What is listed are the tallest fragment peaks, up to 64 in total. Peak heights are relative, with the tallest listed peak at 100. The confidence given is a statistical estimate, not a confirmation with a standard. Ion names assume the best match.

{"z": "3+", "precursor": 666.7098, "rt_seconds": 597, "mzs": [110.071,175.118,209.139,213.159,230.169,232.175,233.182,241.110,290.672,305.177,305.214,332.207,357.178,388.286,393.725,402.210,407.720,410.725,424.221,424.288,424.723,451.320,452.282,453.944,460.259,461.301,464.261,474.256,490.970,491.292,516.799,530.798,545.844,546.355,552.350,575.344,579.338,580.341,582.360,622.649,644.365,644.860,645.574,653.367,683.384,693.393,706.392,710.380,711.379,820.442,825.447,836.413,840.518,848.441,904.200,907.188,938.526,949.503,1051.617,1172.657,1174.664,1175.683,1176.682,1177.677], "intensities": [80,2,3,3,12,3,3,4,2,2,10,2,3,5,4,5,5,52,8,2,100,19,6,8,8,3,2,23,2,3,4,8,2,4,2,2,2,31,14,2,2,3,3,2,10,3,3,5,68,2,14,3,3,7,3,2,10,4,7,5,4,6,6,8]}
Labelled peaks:
m/z 451.32: y1
m/z 582.36: y2
m/z 825.45: y4
m/z 938.53: y5
m/z 1051.62: y6
m/z 452.28: b1
m/z 580.34: b2
m/z 711.38: b3
m/z 848.44: b4
m/z 424.72: b4²⁺
m/z 474.26: b5²⁺
m/z 530.80: b6²⁺
m/z 644.37: b8²⁺
m/z 693.39: y3-H2O
m/z 424.29: a1
m/z 552.35: a2
m/z 683.38: a3
m/z 820.44: a4
m/z 213.16: VL internal
m/z 357.18: LNE internal
m/z 110.07: Imm-H
m/z 305.21: tag ion
Peptide call: (+304.21)-FQMHVLLNEMK(+304.21) (0.99)
Mods: a TMTpro tag on the N-terminus and a TMTpro tag on K11 | Theoretical neutral mass: 1997.1088 Da | Mass error: -0.6 ppm | Share of listed intensity explained: 67% | Bond coverage: 10 of 10 | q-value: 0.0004 | Protein's organism: Homo sapiens | Order not fixed by the main ion series: none

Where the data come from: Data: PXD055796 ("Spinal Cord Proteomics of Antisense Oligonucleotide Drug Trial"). Organism of origin: Homo sapiens. Conditions of this sample: run type: fraction series; material: spinal cord tissue; extract: high-pH reversed-phase peptide fraction; fraction: 28. Cleaved with trypsin. Precursors were fragmented using HCD; instrument: Orbitrap Astral.